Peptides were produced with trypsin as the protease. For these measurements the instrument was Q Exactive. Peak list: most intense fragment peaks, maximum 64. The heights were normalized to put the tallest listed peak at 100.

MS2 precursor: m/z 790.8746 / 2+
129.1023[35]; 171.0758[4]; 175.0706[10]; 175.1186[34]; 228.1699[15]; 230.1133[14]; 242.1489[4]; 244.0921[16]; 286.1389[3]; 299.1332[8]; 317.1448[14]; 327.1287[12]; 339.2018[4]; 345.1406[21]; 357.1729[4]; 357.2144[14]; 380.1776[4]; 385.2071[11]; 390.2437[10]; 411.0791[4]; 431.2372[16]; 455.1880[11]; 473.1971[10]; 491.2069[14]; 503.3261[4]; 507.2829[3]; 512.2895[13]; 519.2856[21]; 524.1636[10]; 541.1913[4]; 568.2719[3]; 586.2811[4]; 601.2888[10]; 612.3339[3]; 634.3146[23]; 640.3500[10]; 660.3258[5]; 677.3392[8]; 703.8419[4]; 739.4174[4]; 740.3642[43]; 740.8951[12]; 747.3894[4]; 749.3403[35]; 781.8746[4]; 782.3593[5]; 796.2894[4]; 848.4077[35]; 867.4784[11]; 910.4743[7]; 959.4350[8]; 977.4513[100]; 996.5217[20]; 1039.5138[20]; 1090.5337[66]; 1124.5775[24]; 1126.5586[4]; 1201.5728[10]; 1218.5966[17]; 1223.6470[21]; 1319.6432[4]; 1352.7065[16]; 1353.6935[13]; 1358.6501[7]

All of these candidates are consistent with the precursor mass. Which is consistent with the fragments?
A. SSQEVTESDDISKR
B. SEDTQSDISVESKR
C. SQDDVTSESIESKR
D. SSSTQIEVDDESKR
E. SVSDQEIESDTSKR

D, i.e. SSSTQIEVDDESKR. b and y ions matched in the spectrum: 5 for A, 3 for B, 3 for C, 14 for D and 2 for E.

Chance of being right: 0.99
Matched peaks: {"175.1186": "y1", "390.2437": "y3", "519.2856": "y4", "634.3146": "y5", "749.3403": "y6", "848.4077": "y7", "977.4513": "y8", "1090.5337": "y9", "1218.5966": "y10", "1319.6432": "y11", "660.3258": "y11++", "703.8419": "y12++", "175.0706": "b2", "491.2069": "b5", "959.4350": "y8-H2O", "1201.5728": "y10-NH3", "601.2888": "y10-NH3++", "244.0921": "b3-H2O", "345.1406": "b4-H2O", "473.1971": "b5-H2O", "586.2811": "b6-H2O", "781.8746": "p-H2O++", "782.3593": "p-NH3++", "230.1133": "int TQ", "242.1489": "int QI", "299.1332": "int STQ-H2O", "317.1448": "int STQ"}
Likely co-fragmented peptide: VKEVQEQVQHTVR/2 at m/z 790.43, with b2 228.1699, b3 357.2144, y4 512.2895, y5 640.3500, y6 739.4174, y7 867.4784, y8 996.5217, y9 1124.5775, y10 1223.6470